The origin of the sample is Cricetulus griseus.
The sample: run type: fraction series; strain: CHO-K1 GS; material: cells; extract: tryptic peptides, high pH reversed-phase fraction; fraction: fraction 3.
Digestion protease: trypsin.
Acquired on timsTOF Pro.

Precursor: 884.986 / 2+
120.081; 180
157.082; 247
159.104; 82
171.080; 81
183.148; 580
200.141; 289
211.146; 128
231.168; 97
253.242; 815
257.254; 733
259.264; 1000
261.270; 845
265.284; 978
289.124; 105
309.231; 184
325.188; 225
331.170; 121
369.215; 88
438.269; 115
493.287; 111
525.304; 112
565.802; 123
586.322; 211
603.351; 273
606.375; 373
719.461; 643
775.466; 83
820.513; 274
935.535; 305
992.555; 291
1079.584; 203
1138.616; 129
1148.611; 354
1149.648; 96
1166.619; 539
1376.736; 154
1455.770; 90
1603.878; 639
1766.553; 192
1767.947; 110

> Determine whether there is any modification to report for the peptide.
Yes; a TMTpro tag on the N-terminus.

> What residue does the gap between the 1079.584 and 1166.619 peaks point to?
The gap comes to 87.035. The residue that fits is serine (S), residue mass 87.032.

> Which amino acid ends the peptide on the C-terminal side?
Phenylalanine, i.e. F.

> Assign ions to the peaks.
603.351 = y5, 493.287 = b2 +[TMTpro]-ST, 606.375 = b3 +L, 719.461 = b4 +I, 820.513 = b5 +T, 935.535 = b6 +D, 992.555 = b7 +G, 1079.584 = b8 +S, 1166.619 = b9 +S, 1603.878 = b13, 586.322 = y5-NH3, 1148.611 = b9-H2O, 1138.616 = a9, 325.188 = int PIN, 438.269 = int PINL, 120.081 = imm. F

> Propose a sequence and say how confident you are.
  [TMTpro]-STLITDGSSPINLF, confident, 99%

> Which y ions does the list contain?
y5.